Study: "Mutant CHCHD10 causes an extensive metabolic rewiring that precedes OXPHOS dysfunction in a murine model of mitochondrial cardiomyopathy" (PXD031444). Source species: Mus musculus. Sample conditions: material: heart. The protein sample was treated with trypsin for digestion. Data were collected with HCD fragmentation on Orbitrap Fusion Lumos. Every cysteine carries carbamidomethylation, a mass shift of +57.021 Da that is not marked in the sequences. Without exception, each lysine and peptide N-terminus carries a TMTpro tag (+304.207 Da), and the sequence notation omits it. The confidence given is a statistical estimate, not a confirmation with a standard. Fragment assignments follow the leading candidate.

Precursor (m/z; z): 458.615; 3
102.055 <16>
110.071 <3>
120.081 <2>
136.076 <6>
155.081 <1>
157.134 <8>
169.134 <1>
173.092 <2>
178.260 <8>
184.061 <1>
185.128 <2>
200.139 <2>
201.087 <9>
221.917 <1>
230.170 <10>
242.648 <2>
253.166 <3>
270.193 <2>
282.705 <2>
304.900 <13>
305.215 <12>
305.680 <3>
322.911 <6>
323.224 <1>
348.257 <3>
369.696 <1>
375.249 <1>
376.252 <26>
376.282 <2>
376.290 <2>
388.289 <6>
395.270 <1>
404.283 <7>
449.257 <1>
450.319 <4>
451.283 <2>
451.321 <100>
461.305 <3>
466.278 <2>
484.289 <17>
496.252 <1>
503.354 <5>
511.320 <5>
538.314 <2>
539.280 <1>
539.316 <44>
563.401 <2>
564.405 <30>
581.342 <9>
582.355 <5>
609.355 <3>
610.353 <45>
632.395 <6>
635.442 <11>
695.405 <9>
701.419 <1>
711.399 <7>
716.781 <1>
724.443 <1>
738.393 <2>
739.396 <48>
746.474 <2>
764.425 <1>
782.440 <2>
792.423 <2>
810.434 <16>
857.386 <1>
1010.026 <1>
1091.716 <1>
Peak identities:
m/z 451.321: y1 +K
m/z 564.405: y2 +L
m/z 282.705: y2^2+
m/z 635.442: y3 +A
m/z 376.252: b1 +A
m/z 539.316: b2 +Y
m/z 610.353: b3 +A
m/z 739.396: b4 +E
m/z 810.434: b5 +A
m/z 746.474: y4-H2O
m/z 792.423: b5-H2O
m/z 348.257: a1
m/z 511.320: a2
m/z 582.355: a3
m/z 711.399: a4
m/z 782.440: a5
m/z 157.134: int(AL-CO)
m/z 173.092: int(AE-CO)
m/z 185.128: int(AL)
m/z 201.087: int(AE)
m/z 102.055: imm E
m/z 136.076: imm Y
m/z 305.215: cleaved tag
Possible identities:
1. AYAEALK | very high
Modifications: only the fixed ones
Formula: C51[13C]14H106N10[15N]4O17
Monoisotopic mass: 1372.8211 Da
Bonds covered: 6 of 6
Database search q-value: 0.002
Source protein: Tropomodulin-1 (Tmod1, P49813)
Residues: 215-221
Organism: Mus musculus
Observed mass: 1372.823 Da
Residues whose order the peaks leave open: none